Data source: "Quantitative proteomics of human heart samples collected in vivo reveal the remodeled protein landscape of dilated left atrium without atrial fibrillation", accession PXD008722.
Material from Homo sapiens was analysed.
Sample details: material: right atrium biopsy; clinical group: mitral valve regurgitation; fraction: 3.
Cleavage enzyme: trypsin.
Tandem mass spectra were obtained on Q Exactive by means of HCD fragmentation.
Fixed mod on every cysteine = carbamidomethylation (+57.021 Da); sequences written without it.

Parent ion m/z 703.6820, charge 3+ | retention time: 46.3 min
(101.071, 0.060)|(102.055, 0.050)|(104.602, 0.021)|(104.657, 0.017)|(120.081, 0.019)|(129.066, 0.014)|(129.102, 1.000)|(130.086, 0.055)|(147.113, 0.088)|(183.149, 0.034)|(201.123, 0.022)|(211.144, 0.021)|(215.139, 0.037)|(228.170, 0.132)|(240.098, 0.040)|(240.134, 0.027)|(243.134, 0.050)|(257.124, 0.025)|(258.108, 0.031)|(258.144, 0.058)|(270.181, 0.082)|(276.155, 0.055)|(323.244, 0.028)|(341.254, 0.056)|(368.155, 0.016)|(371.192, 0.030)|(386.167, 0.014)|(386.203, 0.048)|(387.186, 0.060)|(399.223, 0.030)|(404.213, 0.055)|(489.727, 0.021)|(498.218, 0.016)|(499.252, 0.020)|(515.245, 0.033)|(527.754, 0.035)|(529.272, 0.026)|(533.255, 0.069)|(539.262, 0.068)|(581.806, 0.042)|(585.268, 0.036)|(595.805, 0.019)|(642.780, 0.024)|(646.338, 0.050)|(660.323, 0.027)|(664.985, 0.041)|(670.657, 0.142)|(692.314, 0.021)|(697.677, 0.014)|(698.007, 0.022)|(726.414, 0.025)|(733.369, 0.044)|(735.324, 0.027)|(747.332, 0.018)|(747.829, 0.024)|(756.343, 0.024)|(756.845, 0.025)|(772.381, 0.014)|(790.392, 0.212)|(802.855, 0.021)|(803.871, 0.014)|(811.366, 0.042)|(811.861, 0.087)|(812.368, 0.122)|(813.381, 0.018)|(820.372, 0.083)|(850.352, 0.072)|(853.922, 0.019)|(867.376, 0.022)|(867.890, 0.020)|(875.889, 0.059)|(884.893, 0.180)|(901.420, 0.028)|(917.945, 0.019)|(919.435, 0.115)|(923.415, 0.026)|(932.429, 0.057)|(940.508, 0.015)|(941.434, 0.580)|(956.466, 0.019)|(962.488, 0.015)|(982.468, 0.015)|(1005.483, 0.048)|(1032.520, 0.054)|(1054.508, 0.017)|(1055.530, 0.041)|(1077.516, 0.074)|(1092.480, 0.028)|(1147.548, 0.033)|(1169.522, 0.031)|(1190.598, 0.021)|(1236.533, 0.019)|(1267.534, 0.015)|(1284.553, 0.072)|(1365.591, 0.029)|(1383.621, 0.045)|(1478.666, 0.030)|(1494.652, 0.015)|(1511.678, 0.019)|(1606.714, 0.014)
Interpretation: VKLEQQVDDLEGSLEQEK, carrying a sodium ion in place of a proton (+21.982 Da) at an undetermined site, probability 0.90
Neutral mass: 2108.024 Da
Fragment matches: 147.113: y1+, 276.155: y2+, 404.213: y3+, 533.255: y4+, 646.338: y5+, 733.369: y6+, 790.392: y7+, 919.435: y8+, 1032.520: y9+, 1169.522: y10+, 585.268: y10++, 1284.553: y11+, 642.780: y11++, 1383.621: y12+, 692.314: y12++, 1511.678: y13+, 756.343: y13++, 820.372: y14++, 884.893: y15++, 941.434: y16++, 1005.483: y17++, 670.657: y17+++, 228.170: b2+, 341.254: b3+, 726.414: b6+, 940.508: b8+, 1077.516: b9+, 539.262: b9++, 1190.598: b10+, 595.805: b10++, 660.323: b11++, 129.102: y1-H2O+, 130.086: y1-NH3+, 258.144: y2-H2O+, 386.203: y3-H2O+, 387.186: y3-NH3+, 515.245: y4-H2O+, 772.381: y7-H2O+, 901.420: y8-H2O+, 1267.534: y11-NH3+, 1494.652: y13-NH3+, 747.332: y13-H2O++, 747.829: y13-NH3++, 811.366: y14-H2O++, 811.861: y14-NH3++, 875.889: y15-H2O++, 932.429: y16-H2O++, 211.144: b2-NH3+, 323.244: b3-H2O+, 697.677: precursor-H2O+++, 698.007: precursor-NH3+++, 201.123: internal-SL, 215.139: internal-LE-CO, 240.098: internal-EQ-H2O, 243.134: internal-LE, 257.124: internal-QQ, 258.108: internal-EQ, 368.155: internal-EQQ-H2O, 371.192: internal-LEQ, 386.167: internal-EQQ, 499.252: internal-LEQQ, 101.071: imm. Q, 102.055: imm. E, 756.845: y13++ iso1, 812.368: y14-NH3++ iso1